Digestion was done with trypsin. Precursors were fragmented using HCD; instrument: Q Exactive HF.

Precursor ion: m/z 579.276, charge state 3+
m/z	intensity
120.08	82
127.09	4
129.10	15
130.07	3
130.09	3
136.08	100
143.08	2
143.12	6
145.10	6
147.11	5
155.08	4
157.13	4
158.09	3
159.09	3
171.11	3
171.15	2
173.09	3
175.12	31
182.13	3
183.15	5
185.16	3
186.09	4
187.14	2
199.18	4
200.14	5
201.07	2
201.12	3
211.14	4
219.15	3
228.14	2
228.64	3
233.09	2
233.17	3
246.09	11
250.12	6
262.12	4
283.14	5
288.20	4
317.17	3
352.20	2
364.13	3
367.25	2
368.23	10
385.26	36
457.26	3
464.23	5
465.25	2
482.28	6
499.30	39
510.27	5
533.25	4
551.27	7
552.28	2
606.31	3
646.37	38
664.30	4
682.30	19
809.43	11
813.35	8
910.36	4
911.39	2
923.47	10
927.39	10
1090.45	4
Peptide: KGMFSMMNYFNPLR (confidence 99%)
Elemental formula: C78H118N20O19S3; Calculated mass: 1734.8044 Da; Matched intensity: 77%; Precursor neutral mass: 1734.806 Da
Interpreted peaks: 120.08: immonium F, 136.08: immonium Y, 158.09: y1-NH3, 175.12: y1, 183.15: internal-PL-CO, 211.14: internal-PL, 246.09: internal-MN, 262.12: internal-FN, 288.20: y2, 317.17: b3, 367.25: y3-H2O, 368.23: y3-NH3, 385.26: y3, 464.23: b4, 482.28: y4-NH3, 499.30: y4, 533.25: b5-H2O, 551.27: b5, 646.37: y5, 664.30: b6-H2O, 682.30: b6, 809.43: y6, 813.35: b7, 910.36: b8-NH3, 923.47: y7, 927.39: b8, 1090.45: b9